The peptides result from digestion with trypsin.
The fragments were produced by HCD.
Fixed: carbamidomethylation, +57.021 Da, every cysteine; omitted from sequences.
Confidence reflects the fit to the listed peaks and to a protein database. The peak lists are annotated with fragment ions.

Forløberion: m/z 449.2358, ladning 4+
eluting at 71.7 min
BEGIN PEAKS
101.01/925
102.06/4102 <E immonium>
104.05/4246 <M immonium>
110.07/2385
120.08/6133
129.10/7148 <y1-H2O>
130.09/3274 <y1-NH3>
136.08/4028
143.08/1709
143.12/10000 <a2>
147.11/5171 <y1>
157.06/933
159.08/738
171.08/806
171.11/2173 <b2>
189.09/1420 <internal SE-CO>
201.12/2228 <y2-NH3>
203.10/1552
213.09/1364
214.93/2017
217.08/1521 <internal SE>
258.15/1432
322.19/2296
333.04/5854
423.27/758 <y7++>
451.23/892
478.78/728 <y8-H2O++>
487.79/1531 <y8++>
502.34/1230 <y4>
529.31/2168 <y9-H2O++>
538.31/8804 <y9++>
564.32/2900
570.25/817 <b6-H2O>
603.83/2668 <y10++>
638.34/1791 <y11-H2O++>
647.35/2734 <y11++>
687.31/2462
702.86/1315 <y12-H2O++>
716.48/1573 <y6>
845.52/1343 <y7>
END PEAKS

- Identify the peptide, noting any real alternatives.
  - GLNSESMTEETLKRAK, 0.99